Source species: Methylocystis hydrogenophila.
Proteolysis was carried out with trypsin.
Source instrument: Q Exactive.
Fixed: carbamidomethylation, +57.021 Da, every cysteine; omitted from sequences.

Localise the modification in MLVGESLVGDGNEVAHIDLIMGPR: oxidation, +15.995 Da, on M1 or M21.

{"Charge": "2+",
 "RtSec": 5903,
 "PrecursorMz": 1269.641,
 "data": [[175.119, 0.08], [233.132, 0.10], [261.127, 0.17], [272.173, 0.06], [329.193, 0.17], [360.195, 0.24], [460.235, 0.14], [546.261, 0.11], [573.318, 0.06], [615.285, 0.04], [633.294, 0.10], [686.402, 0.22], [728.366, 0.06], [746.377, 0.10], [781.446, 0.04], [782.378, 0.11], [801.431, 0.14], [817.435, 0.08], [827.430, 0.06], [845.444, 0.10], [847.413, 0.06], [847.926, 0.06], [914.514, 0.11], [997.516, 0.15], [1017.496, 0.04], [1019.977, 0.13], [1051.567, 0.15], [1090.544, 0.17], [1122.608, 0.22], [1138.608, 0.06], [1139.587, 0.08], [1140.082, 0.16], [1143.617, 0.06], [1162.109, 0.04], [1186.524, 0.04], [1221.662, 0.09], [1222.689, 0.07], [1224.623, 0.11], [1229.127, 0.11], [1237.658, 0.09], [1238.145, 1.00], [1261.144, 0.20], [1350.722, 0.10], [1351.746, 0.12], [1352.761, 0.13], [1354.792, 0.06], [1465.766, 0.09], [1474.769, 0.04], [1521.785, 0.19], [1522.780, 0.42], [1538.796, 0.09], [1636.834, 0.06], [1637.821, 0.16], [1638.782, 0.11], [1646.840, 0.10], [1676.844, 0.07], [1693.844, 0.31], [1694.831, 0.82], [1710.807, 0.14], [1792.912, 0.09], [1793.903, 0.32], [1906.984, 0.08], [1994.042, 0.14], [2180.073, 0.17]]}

On the basis of b3 at 360.195, y6 at 686.402 and y16 at 1693.844, the site that fits is M1, not M21. The site is M1, that is, M[+15.9949]LVGESLVGDGNEVAHIDLIMGPR.

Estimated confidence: 0.99
Annotated peaks: [(1693.844, "y16"), (360.195, "b3"), (686.402, "y6"), (1122.608, "y10"), (1521.785, "y14"), (261.127, "b2"), (329.193, "y3"), (1140.082, "y22^2 iso1"), (1051.567, "y9"), (460.235, "y4"), (801.431, "y7"), (914.514, "y8"), (546.261, "b5"), (233.132, "a2"), (1350.722, "y12"), (845.444, "b8"), (633.294, "b6"), (746.377, "b7"), (1792.912, "y17"), (175.119, "y1"), (1139.587, "y22^2"), (573.318, "y5"), (272.173, "y2"), (728.366, "b7-H2O"), (847.413, "y16^2"), (827.430, "b8-H2O"), (615.285, "b6-H2O"), (1017.496, "b10"), (781.446, "b8-CH4SO")]